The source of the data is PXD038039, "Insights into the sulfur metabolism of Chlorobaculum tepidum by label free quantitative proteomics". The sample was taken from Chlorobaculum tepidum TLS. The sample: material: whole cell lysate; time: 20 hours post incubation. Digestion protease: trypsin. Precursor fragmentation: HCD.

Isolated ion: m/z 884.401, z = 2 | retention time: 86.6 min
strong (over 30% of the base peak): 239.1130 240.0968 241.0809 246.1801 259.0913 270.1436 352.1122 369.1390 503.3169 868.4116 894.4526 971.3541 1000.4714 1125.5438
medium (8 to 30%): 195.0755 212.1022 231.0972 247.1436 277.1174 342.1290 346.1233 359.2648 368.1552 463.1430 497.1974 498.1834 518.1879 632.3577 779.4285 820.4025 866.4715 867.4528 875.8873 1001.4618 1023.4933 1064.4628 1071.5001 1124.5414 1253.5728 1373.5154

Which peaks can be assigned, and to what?
246.1801 (y2 +VK); 359.2648 (y3 +I); 503.3169 (y5 +GS); 632.3577 (y6 +E); 779.4285 (y7 +F); 894.4526 (y8 +D); 1023.4933 (y9 +E); 1124.5414 (y10 +T); 1253.5728 (y11 +E); 239.1130 (b2-H2O); 240.0968 (b2-NH3); 368.1552 (b3-H2O); 369.1390 (b3-NH3); 497.1974 (b4-H2O); 498.1834 (b4-NH3); 971.3541 (b8-H2O); 875.8873 (p-NH3^2+); 231.0972 (internal-ET); 241.0809 (internal-EE-H2O); 259.0913 (internal-EE); 277.1174 (internal-FE); 346.1233 (internal-TED); 1125.5438 (y10 13C)

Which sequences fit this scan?
1. QQEEETEDFEGSIVK [99%]

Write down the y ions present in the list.
y2, y3, y5, y6, y7, y8, y9, y10 and y11.

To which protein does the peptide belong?
NurA domain-containing protein (CT1914, Q8KB75), residues 33 to 47.

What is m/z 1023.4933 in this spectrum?
That's y9 at m/z 1023.4933, in other words the last 9 residues (EDFEGSIVK), charge 1+.

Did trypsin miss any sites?
No missed cleavages.